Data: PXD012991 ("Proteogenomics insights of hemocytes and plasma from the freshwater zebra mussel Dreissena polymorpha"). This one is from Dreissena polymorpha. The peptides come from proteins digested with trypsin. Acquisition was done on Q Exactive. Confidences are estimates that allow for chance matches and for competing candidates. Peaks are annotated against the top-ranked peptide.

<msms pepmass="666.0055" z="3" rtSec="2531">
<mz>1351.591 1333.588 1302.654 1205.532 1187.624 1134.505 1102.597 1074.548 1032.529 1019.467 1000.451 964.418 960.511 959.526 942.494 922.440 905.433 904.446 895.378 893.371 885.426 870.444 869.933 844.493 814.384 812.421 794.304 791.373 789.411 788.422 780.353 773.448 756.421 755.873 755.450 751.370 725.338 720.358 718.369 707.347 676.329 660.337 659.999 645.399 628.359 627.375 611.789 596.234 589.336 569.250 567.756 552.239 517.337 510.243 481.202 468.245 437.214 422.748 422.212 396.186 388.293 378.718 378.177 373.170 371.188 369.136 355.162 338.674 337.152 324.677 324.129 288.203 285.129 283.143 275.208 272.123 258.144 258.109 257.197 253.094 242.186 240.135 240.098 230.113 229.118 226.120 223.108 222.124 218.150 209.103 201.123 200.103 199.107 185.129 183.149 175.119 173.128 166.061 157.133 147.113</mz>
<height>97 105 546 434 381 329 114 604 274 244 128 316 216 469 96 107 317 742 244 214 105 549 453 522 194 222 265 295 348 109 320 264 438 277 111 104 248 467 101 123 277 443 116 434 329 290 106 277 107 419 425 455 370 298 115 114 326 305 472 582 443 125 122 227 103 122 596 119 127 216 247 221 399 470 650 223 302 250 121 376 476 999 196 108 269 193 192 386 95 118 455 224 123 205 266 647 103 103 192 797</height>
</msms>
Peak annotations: y1 (147.113); y2 (275.208); y3 (388.293); y4 (517.337); y5 (645.399); y6 (773.448); y7 (844.493); y7^2 (422.748); y8 (959.526); y9 (1074.548); y10 (1187.624); y11 (1302.654); y12^2 (720.358); y13^2 (755.873); y14^2 (812.421); y15^2 (869.933); b2 (258.144); b3 (373.170); b12 (1351.591); y2-H2O (257.197); y5-H2O (627.375); y5-NH3 (628.359); y6-H2O (755.450); y6-NH3 (756.421); y6-NH3^2 (378.718); y8-NH3 (942.494); b2-H2O (240.135); b3-H2O (355.162); b4-H2O (468.245); b6-H2O (676.329); b6-H2O^2 (338.674); b7-H2O (791.373); b7-H2O^2 (396.186); b8-H2O (904.446); b8-NH3 (905.433); b9-H2O (1019.467); b9-H2O^2 (510.243); b10-H2O (1134.505); b10-H2O^2 (567.756); b11-H2O (1205.532); b12-H2O (1333.588); precursor-H2O^3 (659.999); precursor-NH3^3 (660.337); internal-LA-CO (157.133); internal-LA (185.129); internal-AQ (200.103); internal-DL-CO (201.123); internal-AH (209.103); internal-DL (229.118); internal-QE-CO (230.113); internal-QE-H2O (240.098); internal-LK (242.186); internal-HD (253.094); internal-QE (258.109); internal-AHD (324.129); internal-DLAH (437.214); internal-HDLD (481.202)
First choice: EKDLAHDLDDAQQELKK (high, 99%)
Precursor mass error: +1.9 ppm; Backbone bonds with an ion: 15 of 16; From protein: Endoplasmic reticulum transmembrane protein (DPMN_005092, A0A9D4MSU0); Protein positions: 174-190; Taxon: Dreissena polymorpha; Observed mass: 1994.995 Da; Order taken from the database: E1-K2